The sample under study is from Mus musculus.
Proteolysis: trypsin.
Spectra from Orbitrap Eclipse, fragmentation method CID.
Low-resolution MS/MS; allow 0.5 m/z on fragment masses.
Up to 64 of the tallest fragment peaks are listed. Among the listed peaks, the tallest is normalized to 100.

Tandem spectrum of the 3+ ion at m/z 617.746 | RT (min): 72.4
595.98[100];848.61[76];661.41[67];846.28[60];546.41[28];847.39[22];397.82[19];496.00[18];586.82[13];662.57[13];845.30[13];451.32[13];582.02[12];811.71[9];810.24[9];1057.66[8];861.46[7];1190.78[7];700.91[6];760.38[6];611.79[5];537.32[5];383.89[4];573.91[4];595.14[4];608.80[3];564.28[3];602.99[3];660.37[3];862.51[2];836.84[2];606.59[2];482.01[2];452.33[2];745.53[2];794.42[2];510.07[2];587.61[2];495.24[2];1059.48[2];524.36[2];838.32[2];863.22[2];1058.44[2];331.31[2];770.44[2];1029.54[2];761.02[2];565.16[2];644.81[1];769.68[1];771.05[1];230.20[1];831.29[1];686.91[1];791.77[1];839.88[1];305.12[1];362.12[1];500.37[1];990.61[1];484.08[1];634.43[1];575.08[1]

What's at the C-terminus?
Lysine [K].

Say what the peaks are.
y1 +K(tmtpro) at 451.32 | y2 +L at 564.28 | y3 +P at 661.41 | y4 +V at 760.38 | y5 +T at 861.46 | y7 +PV at 1057.66 | y8++ +K(tmtpro) at 745.53 | b2 +(tmtpro)-GK(tmtpro) at 794.42 | b2++ at 397.82 | b4 +PV at 990.61 | b4++ at 496.00 | b6 +TV at 1190.78 | b6++ at 595.98 | b8++ +PL at 700.91 | b5-H2O++ at 537.32 | b6-H2O++ at 586.82 | b5++ or y2-H2O at 546.41 | parent-H2O+++ at 611.79 | y1 isotope at 452.33 | y2 isotope at 565.16 | y3 isotope at 662.57 | y5 isotope at 862.51

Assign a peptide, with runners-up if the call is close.
(tmtpro)-GK(tmtpro)PVTVPLK(tmtpro)
Estimated probability: 99%
Competing matches: none close

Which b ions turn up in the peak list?
b2, b4, b6 and b8.